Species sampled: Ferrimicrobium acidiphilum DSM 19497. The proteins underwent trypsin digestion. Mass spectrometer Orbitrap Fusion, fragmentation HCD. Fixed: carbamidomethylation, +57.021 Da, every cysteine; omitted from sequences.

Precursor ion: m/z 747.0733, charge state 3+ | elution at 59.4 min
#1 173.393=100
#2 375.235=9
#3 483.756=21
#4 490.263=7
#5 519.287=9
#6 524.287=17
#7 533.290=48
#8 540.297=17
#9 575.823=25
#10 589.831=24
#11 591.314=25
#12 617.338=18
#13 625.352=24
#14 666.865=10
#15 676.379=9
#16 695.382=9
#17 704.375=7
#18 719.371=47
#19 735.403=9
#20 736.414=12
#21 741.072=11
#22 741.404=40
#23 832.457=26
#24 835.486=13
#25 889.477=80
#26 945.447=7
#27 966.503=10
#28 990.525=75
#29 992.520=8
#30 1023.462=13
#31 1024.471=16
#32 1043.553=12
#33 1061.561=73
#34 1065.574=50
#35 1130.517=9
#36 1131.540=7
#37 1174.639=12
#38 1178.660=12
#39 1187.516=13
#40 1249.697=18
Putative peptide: VPGRPGSAITEIATGLQTDSLR
Assignment confidence: 0.90
Other candidates: nothing close
Mods: none
Elemental formula: C95H163N29O33
Theoretical neutral mass: 2238.1968 Da
Mass error: +0.6 ppm
Explained intensity: 68%
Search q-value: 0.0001
Protein's organism: Ferrimicrobium acidiphilum
Order not fixed by the main ion series: V1-I9, T10-E11, S20-R22
Identified fragments: y3 at 375.235, y4 at 490.263, b11-H2O++ at 524.287, b11++ at 533.290, b12++ at 589.831, y5 at 591.314, b13++ at 625.352, b14-H2O++ at 666.865, b15-H2O++ at 695.382, y6 at 719.371, prec-H2O+++ at 741.072, prec-NH3+++ at 741.404, y7 at 832.457, b9 at 835.486, y8 at 889.477, y9 at 990.525, y10-H2O at 1043.553, y10 at 1061.561, b11 at 1065.574, y11 at 1174.639, b12 at 1178.660, b13 at 1249.697